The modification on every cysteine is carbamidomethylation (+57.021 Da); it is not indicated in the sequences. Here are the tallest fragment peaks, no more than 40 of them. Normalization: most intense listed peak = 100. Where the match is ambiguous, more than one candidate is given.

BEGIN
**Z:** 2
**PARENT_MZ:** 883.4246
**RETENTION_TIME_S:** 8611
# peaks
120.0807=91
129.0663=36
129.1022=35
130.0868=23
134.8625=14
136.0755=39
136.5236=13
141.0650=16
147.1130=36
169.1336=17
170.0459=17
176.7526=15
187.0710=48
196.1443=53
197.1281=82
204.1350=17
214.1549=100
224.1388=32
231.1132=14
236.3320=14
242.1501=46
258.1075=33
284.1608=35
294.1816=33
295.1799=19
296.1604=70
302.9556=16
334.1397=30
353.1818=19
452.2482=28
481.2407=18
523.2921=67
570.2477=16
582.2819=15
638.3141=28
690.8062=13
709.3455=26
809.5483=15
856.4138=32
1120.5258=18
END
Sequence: QLAGEFTYFADAGTFK
Certainty: secure, 99%
PTMs: none | Elemental formula: C83H116N18O25 | Monoisotopic mass: 1764.8359 Da | Mass error: -0.7 ppm | Bond coverage: 9 of 15 | Protein: Copper homeostasis lipoprotein (cutF, B4F250) | Location: 135-150 | Measured neutral mass: 1764.835 Da | Residues whose order the peaks leave open: Q1-L2, A3-F6, T7-Y8, G13-T14
Ion assignments: 120.08 (immonium F); 129.07 (internal-AG); 129.10 (y1-H2O); 130.09 (y1-NH3); 136.08 (immonium Y); 147.11 (y1); 187.07 (internal-GE); 214.15 (a2); 224.14 (b2-H2O); 242.15 (b2); 258.11 (internal-AGE); 294.18 (y2); 295.18 (b3-H2O); 296.16 (b3-NH3); 334.14 (internal-GEF); 353.18 (b4-NH3); 452.25 (y4); 481.24 (b5-H2O); 523.29 (y5); 638.31 (y6); 709.35 (y7); 856.41 (y8); 1120.53 (y10)

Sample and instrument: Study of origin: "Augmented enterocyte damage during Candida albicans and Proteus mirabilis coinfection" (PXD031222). The study's record names Candida albicans and Proteus mirabilis HI4320. Recorded for this sample: strain: HI4320; medium: KBM cell culture medium; treatment: none (unconditioned medium); time: 5 h. Proteins were digested with trypsin. For these measurements the instrument was Q Exactive HF.